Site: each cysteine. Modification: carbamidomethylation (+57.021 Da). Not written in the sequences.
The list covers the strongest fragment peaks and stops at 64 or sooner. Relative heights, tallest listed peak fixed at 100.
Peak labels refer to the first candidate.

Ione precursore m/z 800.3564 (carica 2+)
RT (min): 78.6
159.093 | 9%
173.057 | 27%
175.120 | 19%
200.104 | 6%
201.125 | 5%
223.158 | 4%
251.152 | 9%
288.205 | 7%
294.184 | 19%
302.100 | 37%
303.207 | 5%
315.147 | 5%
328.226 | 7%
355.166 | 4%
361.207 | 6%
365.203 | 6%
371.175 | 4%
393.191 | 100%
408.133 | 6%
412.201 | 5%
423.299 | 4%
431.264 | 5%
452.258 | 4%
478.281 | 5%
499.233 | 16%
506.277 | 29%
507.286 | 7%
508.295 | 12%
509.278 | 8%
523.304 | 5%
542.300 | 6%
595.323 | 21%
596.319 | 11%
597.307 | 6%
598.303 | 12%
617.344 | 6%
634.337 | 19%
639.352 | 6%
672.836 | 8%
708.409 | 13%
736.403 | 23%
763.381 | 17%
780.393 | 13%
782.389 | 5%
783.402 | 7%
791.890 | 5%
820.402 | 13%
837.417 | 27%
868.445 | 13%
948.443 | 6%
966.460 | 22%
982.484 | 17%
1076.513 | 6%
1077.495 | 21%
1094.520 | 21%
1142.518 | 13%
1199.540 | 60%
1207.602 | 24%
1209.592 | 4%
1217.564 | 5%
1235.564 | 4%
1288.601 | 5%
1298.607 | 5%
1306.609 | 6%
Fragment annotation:
- y10, 1199.54
- b3, 302.10
- b2, 173.06
- y5, 595.32
- y1, 175.12
- y8, 982.48
- y7, 868.45
- y9, 1142.52
- y6, 708.41
- y4, 508.30
- y2, 288.21
- y11, 1298.61
Peptide call: GDEVGCNCLSGYLR
Probability: 0.99
Not ruled out: none found
Mods: only the fixed ones; Molecular formula: C64H102N20O24S2; Precursor mass error: +10.3 ppm; Bond coverage: 11 of 13; Order not fixed by the main ion series: G1-D2, G11-Y12

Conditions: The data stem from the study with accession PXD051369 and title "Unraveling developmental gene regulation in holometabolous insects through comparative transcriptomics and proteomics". The sample was taken from Bombyx mori. The peptides come from proteins digested with trypsin. Fragmentation: HCD; instrument: Orbitrap Exploris 480.